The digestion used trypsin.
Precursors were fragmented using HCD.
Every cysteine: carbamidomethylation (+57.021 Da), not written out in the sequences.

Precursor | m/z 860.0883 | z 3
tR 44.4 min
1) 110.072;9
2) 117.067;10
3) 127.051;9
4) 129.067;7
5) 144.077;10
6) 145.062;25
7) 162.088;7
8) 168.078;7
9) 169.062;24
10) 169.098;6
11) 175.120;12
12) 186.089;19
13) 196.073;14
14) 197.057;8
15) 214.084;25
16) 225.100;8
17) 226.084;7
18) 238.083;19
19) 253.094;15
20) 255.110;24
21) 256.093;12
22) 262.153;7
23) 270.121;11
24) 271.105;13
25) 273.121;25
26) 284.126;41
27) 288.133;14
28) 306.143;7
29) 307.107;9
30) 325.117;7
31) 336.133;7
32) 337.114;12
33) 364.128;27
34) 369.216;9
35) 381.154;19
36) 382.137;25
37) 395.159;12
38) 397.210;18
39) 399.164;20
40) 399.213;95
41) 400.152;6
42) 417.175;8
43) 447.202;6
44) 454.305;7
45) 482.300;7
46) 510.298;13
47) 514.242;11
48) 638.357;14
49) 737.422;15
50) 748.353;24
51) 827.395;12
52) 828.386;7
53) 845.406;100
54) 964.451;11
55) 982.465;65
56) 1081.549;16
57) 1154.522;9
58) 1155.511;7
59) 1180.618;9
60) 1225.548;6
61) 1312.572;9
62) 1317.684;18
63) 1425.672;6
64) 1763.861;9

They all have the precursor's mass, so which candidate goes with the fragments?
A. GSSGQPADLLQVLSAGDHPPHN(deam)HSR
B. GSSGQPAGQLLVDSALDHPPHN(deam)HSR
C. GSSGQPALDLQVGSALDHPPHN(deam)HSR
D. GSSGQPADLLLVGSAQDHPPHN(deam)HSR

Choose A, GSSGQPADLLQVLSAGDHPPHN(deam)HSR. Matching b and y ions: 13 for A, 10 for B, 11 for C and 11 for D.

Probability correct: 99%
Assigned peaks:
y7: 845.41
y3: 399.21
y8: 982.47
PAD internal: 284.13
SGQ internal: 273.12
b2: 145.06
b3-H2O: 214.08
SGQ-H2O internal: 255.11
y6: 748.35
b5-H2O: 399.16
AGDH internal: 381.15
GQ internal: 186.09
PADL internal: 397.21
y20++: 1081.55
DH internal: 253.09
PADLLQ internal: 638.36
PADLL internal: 510.30
b4-H2O: 271.11
y7-H2O: 827.40
y1: 175.12
y4: 514.24
y8-H2O: 964.45
a2: 117.07
y10: 1154.52
b2-H2O: 127.05
Imm-H: 110.07
b5: 417.18
HS internal: 225.10
AG internal: 129.07
LLQV internal: 454.31
y7-NH3: 828.39
y2: 262.15
PA internal: 169.10
b5-NH3: 400.15
y13: 1425.67
DHPP internal: 447.20
y11: 1225.55